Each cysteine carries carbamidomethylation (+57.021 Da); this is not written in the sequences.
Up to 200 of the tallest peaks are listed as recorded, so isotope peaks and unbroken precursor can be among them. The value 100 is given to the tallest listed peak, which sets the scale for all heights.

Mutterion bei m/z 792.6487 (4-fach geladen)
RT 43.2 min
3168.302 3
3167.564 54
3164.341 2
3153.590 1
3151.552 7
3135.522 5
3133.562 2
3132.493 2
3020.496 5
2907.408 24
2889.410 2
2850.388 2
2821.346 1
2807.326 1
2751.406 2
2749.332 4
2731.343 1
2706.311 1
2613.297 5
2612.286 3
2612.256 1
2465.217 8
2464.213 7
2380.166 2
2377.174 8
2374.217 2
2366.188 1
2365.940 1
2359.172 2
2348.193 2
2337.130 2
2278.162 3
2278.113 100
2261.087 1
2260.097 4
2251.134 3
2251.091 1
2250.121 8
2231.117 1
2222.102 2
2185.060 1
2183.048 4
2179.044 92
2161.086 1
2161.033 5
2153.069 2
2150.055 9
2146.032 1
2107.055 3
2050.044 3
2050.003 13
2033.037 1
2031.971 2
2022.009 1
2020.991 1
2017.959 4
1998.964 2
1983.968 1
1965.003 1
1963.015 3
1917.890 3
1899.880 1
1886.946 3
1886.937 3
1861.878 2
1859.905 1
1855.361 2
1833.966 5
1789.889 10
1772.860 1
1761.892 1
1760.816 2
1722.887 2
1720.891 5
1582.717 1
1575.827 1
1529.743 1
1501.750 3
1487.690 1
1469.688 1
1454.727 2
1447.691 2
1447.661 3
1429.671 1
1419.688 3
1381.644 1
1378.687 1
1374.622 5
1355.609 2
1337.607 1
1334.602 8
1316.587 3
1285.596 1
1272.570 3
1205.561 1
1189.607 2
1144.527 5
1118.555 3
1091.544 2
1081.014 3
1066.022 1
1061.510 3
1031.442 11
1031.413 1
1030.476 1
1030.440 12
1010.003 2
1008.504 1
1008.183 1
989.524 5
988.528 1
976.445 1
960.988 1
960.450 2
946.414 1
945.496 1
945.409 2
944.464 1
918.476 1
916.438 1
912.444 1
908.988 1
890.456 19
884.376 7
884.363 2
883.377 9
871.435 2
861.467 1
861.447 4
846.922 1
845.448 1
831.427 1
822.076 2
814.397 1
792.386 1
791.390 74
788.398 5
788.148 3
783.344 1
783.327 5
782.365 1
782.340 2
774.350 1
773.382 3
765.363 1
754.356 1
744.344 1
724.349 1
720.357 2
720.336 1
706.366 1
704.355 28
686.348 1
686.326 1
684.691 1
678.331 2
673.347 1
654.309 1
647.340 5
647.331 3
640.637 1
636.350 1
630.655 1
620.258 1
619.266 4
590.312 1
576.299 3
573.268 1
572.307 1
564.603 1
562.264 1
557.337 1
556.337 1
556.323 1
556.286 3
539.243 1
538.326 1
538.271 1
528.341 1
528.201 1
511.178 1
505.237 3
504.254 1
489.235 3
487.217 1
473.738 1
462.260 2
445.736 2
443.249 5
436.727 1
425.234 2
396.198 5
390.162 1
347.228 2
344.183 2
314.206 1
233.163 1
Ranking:
1. FIGTHFKDDGSEISRVPYEVVSGANDTVK	99%
PTMs: none
Molecular formula: C140H215N37O47
Calculated monoisotopic mass: 3166.5571 Da
Precursor error: +2.7 ppm
Bonds covered: 23 of 28
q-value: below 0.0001
Observed mass: 3166.566 Da
Ion assignments:
m/z 233.16: a2
m/z 347.23: y3
m/z 396.20: y8++
m/z 436.73: y9-H2O++
m/z 445.74: y9++
m/z 462.26: y4
m/z 473.74: b8++
m/z 489.24: int VPYE
m/z 538.27: b5-H2O
m/z 556.29: b5
m/z 576.30: y5
m/z 647.34: y6
m/z 686.35: y7-H2O
m/z 704.36: y7
m/z 724.35: b13++
m/z 773.38: y8-H2O
m/z 788.15: precursor-H2O++++
m/z 788.40: precursor-NH3++++
m/z 822.08: b22+++
m/z 871.44: y24+++
m/z 890.46: y9
m/z 989.52: y10
m/z 1061.51: b9
m/z 1081.01: b19-H2O++
m/z 1205.56: b11
m/z 1316.59: b12-H2O
m/z 1334.60: b12
m/z 1378.69: y13
m/z 1419.69: a13
m/z 1429.67: b13-H2O
m/z 1447.69: b13
m/z 1501.75: y28-H2O++
m/z 1720.89: y16
m/z 1761.89: a16
m/z 1772.86: b16-NH3
m/z 1789.89: b16
m/z 1833.97: y17
m/z 1886.94: b17
m/z 1963.02: y18
m/z 2022.01: a18
m/z 2031.97: b18-H2O
m/z 2033.04: y19-NH3
m/z 2050.00: b18
m/z 2050.04: y19
m/z 2107.06: y20
m/z 2161.03: b19-H2O
m/z 2179.04: b19
m/z 2222.10: y21
m/z 2250.12: a20
m/z 2251.13: a20 isotope
m/z 2260.10: b20-H2O
m/z 2261.09: b20-H2O isotope
m/z 2278.11: b20
m/z 2337.13: y22
m/z 2359.17: b21-H2O
m/z 2377.17: b21
m/z 2464.21: b22
m/z 2465.22: b22 isotope
m/z 2612.29: y24
m/z 2613.30: y24 isotope
m/z 2706.31: b25
m/z 2731.34: y25-H2O
m/z 2749.33: y25
m/z 2821.35: b26
m/z 2850.39: y26
m/z 2889.41: y27-H2O
m/z 2907.41: y27
m/z 3020.50: y28
m/z 3167.56: precursor
Probably co-isolated: VITEIFTYDSQNR (2+), giving b3 314.21, b4 443.25, y4 504.25, b5 556.34, y6 782.34

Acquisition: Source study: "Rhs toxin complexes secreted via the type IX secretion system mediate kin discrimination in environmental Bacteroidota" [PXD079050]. Species of origin: Chryseobacterium nematophagum. Conditions of this sample: material: culture supernatant (secreted proteins); genotype: wild type; time: overnight culture; extract: TCA precipitation. The digest was prepared with trypsin. Acquired on timsTOF HT.